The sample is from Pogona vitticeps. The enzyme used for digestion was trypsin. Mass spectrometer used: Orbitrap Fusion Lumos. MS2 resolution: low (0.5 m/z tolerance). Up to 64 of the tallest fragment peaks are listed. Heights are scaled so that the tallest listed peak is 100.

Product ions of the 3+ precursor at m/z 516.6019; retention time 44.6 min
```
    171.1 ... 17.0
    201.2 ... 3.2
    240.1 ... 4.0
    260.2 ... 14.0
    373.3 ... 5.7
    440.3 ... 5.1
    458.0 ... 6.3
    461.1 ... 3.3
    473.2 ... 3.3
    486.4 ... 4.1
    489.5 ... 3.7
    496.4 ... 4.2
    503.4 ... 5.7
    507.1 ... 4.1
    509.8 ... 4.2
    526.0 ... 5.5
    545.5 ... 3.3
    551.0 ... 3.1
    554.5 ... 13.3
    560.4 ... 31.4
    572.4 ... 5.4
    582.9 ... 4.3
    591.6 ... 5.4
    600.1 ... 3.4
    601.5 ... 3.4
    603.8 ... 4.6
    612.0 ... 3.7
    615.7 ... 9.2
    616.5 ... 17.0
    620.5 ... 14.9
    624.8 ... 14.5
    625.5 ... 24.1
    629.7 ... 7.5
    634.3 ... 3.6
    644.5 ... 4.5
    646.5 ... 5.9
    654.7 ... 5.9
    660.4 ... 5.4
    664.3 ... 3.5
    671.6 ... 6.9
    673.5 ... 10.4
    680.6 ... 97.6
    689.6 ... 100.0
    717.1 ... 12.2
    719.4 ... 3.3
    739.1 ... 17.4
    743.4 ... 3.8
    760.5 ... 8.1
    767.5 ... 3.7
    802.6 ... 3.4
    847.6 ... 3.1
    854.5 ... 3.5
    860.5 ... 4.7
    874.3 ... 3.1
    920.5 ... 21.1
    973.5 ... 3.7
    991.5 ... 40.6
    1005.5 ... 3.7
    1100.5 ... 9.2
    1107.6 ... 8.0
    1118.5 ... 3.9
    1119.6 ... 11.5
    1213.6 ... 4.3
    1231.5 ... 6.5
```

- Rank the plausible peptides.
  AVEEKAC(cam)NC(cam)LLLK
Assignment confidence: 99%
Other possibilities: nothing close

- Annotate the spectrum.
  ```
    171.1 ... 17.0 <b(2)>
    201.2 ... 3.2 <n/a>
    240.1 ... 4.0 <n/a>
    260.2 ... 14.0 <y(2)>
    373.3 ... 5.7 <y(3)>
    440.3 ... 5.1 <n/a>
    458.0 ... 6.3 <n/a>
    461.1 ... 3.3 <n/a>
    473.2 ... 3.3 <n/a>
    486.4 ... 4.1 <y(4)>
    489.5 ... 3.7 <n/a>
    496.4 ... 4.2 <y(8)^2>
    503.4 ... 5.7 <n/a>
    507.1 ... 4.1 <n/a>
    509.8 ... 4.2 <n/a>
    526.0 ... 5.5 <n/a>
    545.5 ... 3.3 <n/a>
    551.0 ... 3.1 <n/a>
    554.5 ... 13.3 <n/a>
    560.4 ... 31.4 <y(9)^2>
    572.4 ... 5.4 <n/a>
    582.9 ... 4.3 <n/a>
    591.6 ... 5.4 <n/a>
    600.1 ... 3.4 <n/a>
    601.5 ... 3.4 <n/a>
    603.8 ... 4.6 <n/a>
    612.0 ... 3.7 <n/a>
    615.7 ... 9.2 <n/a>
    616.5 ... 17.0 <n/a>
    620.5 ... 14.9 <n/a>
    624.8 ... 14.5 <y(10)^2>
    625.5 ... 24.1 <n/a>
    629.7 ... 7.5 <n/a>
    634.3 ... 3.6 <n/a>
    644.5 ... 4.5 <n/a>
    646.5 ... 5.9 <y(5)>
    654.7 ... 5.9 <n/a>
    660.4 ... 5.4 <n/a>
    664.3 ... 3.5 <n/a>
    671.6 ... 6.9 <n/a>
    673.5 ... 10.4 <n/a>
    680.6 ... 97.6 <y(11)-18^2>
    689.6 ... 100.0 <y(11)^2>
    717.1 ... 12.2 <n/a>
    719.4 ... 3.3 <n/a>
    739.1 ... 17.4 <y(12)^2>
    743.4 ... 3.8 <y(6)-17>
    760.5 ... 8.1 <y(6)>
    767.5 ... 3.7 <n/a>
    802.6 ... 3.4 <n/a>
    847.6 ... 3.1 <n/a>
    854.5 ... 3.5 <n/a>
    860.5 ... 4.7 <n/a>
    874.3 ... 3.1 <n/a>
    920.5 ... 21.1 <y(7)>
    973.5 ... 3.7 <n/a>
    991.5 ... 40.6 <y(8)>
    1005.5 ... 3.7 <n/a>
    1100.5 ... 9.2 <n/a>
    1107.6 ... 8.0 <n/a>
    1118.5 ... 3.9 <n/a>
    1119.6 ... 11.5 <y(9)>
    1213.6 ... 4.3 <n/a>
    1231.5 ... 6.5 <n/a>
```

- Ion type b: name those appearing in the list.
  b2.

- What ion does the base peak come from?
  m/z 689.6 is assigned as y(11)^2, that is, the last 11 residues (EEKACNCLLLK), charge 2+.